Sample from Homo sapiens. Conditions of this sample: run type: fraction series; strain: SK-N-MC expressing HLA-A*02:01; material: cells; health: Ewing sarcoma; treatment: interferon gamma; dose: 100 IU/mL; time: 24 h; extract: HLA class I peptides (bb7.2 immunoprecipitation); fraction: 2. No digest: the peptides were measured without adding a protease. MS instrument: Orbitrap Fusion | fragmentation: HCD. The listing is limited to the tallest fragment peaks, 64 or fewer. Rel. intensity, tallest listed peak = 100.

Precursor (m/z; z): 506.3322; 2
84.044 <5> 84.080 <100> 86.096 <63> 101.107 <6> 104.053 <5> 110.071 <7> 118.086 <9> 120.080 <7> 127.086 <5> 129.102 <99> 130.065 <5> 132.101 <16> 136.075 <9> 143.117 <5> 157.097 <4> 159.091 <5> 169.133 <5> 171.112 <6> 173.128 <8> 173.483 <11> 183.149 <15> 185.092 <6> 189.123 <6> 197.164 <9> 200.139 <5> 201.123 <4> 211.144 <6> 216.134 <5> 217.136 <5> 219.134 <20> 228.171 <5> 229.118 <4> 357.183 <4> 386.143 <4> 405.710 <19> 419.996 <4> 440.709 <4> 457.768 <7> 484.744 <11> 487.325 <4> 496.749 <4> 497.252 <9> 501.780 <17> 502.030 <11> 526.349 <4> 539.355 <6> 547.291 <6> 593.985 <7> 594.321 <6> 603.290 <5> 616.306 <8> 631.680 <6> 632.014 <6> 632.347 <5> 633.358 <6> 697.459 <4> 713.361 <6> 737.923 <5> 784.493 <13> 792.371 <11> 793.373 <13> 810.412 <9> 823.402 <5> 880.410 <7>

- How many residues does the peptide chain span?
  The peptide has 9 residues.

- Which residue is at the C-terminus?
  L/I = leucine or isoleucine.

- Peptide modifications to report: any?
  Modifications to report: none.

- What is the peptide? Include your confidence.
  KVSPIKINL
Posterior probability: 98%

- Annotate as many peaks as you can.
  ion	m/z
Imm-K-NH3	84.080
Imm-L/I	86.096
a1	101.107
y1	132.101
b2-NH3	211.144
b2	228.171
y2-NH3	229.118
y4	487.325
y6	697.459
y7	784.493